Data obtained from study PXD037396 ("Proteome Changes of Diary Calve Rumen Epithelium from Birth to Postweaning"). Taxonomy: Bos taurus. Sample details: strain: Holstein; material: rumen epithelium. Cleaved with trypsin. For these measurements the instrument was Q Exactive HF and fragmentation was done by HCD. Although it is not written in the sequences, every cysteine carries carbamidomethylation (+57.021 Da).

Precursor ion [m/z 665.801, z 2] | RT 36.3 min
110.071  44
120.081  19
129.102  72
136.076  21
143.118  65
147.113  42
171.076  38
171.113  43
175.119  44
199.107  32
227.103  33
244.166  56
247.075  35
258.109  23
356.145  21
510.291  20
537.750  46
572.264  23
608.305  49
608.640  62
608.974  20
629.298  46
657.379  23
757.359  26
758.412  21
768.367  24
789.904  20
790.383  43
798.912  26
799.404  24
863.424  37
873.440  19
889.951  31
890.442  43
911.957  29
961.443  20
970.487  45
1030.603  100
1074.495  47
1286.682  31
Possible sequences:
#1 MDNPDTFYSLK (confidence 99%)
Modified residues: none
Cleavages seen: 6 of 10
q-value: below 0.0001
Measured neutral mass: 1329.587 Da
Residues the ladder does not order: M1-D2, T6-F7, Y8-L10
Fragment ions: F immonium = 120.081; y1-H2O = 129.102; Y immonium = 136.076; y1 = 147.113; b2 = 247.075; y4 = 510.291; y6 = 758.412; y7 = 873.440; y8 = 970.487